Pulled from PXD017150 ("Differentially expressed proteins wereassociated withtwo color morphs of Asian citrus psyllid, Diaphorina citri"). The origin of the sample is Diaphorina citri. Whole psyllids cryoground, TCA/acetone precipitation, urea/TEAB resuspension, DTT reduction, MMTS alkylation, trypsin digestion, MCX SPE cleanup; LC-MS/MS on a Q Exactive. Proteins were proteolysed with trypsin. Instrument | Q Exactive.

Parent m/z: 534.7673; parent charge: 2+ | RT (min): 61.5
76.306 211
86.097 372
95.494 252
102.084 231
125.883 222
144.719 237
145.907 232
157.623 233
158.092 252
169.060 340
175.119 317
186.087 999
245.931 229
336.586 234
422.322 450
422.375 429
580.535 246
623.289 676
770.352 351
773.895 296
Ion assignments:
y_1 +R	175.119
y_4 +WFD	623.289
y_5 +F	770.352
b_2 +AN	186.087
b_2-NH3	169.060
a_2	158.092
imm(L/I)	86.097
Putative IDs:
* ANLFWFDR, very high
PTMs: none
Intensity explained: 49%
Bonds covered: 4 of 7
Neutral mass: 1067.520 Da